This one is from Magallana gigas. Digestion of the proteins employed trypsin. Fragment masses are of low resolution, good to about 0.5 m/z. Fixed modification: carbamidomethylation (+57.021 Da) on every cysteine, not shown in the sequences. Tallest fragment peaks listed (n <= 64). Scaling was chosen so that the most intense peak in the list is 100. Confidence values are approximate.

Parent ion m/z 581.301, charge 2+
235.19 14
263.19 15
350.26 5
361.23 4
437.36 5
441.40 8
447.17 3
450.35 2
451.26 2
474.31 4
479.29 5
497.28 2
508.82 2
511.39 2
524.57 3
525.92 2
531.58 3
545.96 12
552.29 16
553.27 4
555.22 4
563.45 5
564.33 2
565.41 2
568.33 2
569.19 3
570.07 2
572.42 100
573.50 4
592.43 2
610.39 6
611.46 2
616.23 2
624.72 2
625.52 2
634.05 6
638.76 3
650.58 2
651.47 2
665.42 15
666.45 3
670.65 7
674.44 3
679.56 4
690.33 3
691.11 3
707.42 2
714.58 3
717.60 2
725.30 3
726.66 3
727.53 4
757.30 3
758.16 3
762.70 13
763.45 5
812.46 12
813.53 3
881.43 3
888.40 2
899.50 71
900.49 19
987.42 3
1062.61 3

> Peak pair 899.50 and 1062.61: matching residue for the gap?
The gap is 163.11, which matches tyrosine (Y), residue mass 163.06.

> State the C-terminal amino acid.
Arginine, symbol R.

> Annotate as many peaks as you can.
437.36,y3 +YVR
552.29,y4 +D
665.42,y5 +L
812.46,y6 +F
899.50,y7 +S
450.35,y7++
1062.61,y8 +Y
263.19,b2 +VY
350.26,b3 +S
497.28,b4 +F
610.39,b5 +L
725.30,b6 +D
881.43,y7-H2O
479.29,b4-H2O
707.42,b6-H2O
235.19,a2
572.42,precursor-H2O++
553.27,y4 isotope
611.46,b5 isotope
666.45,y5 isotope
813.53,y6 isotope
900.49,y7 isotope

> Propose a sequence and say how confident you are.
VYSFLDYVR (firm, 99%)

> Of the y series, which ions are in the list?
y3, y4, y5, y6, y7 and y8.

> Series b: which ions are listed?
b2, b3, b4, b5 and b6.